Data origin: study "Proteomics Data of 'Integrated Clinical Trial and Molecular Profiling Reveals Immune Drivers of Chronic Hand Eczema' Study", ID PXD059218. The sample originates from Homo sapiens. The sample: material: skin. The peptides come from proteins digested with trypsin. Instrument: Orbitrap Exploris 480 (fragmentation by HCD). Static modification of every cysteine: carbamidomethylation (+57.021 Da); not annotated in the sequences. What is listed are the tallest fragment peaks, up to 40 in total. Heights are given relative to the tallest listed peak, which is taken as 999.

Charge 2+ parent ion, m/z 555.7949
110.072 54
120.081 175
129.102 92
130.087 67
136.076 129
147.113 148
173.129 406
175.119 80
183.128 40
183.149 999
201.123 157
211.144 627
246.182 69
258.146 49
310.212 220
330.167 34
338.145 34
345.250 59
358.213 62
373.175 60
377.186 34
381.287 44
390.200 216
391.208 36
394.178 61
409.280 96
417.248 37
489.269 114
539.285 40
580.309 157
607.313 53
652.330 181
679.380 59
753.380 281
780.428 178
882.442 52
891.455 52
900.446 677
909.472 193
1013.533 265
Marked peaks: 147.113 = y1 +K; 390.200 = y3 +NE; 489.269 = y4 +V; 652.330 = y5 +Y; 753.380 = y6 +T; 900.446 = y7 +F; 1013.533 = y8 +L; 211.144 = b2 +PL; 358.213 = b3 +F; 129.102 = y1-H2O; 130.087 = y1-NH3; 258.146 = y2-H2O; 373.175 = y3-NH3; 882.442 = y7-H2O; 183.149 = a2; 120.081 = immonium F; 136.076 = immonium Y
Rank 1: PLFTYVNEK
Conf.: near certain, 99%
Not ruled out: none in contention
PTMs: none
Intensity explained: 66%
Bonds covered: 7 of 8
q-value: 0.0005
From protein: Uridylate-specific endoribonuclease (ENDOU, P21128)
Residues: 184-192
Residues the ladder does not order: N7-E8